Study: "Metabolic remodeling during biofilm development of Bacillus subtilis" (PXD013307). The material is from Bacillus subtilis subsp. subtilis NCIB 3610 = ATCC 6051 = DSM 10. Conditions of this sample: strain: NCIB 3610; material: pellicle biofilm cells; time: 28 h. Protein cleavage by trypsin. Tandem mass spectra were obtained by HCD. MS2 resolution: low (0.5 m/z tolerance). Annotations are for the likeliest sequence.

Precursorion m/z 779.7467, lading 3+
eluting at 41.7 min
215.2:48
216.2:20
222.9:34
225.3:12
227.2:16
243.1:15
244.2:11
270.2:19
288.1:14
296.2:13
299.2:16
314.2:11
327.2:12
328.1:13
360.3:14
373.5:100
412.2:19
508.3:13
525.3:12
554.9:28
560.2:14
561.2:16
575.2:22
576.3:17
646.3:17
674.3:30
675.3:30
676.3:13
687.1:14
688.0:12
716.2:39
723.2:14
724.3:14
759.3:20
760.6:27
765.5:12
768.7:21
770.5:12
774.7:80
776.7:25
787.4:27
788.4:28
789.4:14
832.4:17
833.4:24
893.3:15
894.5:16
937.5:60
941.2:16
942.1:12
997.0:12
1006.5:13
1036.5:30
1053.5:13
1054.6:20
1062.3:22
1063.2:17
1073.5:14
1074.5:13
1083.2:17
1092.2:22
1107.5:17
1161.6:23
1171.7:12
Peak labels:
* 222.9 = y3²⁺
* 270.2 = b2
* 288.1 = b5²⁺
* 373.5 = y6²⁺
* 412.2 = b4
* 554.9 = y9²⁺
* 575.2 = b5
* 674.3 = b6
* 787.4 = b7
* 832.4 = y14²⁺
Matches:
1. RLAAYVIPSEETFDTAELRR (90%)
Calculated mass: 2336.2125 Da
Mass error: +2.5 ppm
Protein match: Dimodular nonribosomal peptide synthase (dhbF, P45745)
Position in protein: 1970-1989
Protein's organism: Bacillus subtilis
Observed mass: 2336.218 Da
Residues whose order the peaks leave open: R1-L2, P8-E11, T12-D14, T15-E17, L18-R20